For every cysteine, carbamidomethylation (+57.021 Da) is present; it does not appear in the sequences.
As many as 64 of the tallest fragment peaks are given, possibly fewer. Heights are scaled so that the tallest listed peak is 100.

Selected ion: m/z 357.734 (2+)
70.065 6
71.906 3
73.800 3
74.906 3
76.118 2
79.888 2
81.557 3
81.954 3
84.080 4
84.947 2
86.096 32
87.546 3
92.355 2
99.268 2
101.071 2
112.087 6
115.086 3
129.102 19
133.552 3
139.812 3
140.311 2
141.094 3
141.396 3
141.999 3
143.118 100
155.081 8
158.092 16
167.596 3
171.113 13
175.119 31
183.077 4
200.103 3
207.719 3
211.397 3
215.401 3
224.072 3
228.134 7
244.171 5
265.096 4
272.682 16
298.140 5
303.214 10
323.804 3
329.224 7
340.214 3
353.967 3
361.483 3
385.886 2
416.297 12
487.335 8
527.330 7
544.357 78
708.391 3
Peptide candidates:
1) GLGALKR [very strong, 99%]
Explained intensity: 73%
Cleavages seen: 6 of 6
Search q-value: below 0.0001
Precursor neutral mass: 713.453 Da
Residues whose order the peaks leave open: none
Explained peaks:
175.119,y1
303.214,y2
416.297,y3
487.335,y4
244.171,y4++
544.357,y5
272.682,y5++
329.224,y6++
171.113,b2
228.134,b3
158.092,y1-NH3
527.330,y5-NH3
143.118,a2
84.080,imm K-NH3
86.096,imm L/I
112.087,imm R-NH3

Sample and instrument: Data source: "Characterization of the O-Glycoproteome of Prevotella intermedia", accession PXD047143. Source organism: Prevotella intermedia ATCC 25611 = DSM 20706. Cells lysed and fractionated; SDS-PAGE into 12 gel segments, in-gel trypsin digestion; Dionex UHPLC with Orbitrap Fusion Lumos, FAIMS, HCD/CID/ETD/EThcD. The sample: strain: ATCC 25611. Protein cleavage by trypsin. What were the spectra measured on? Orbitrap Fusion Lumos.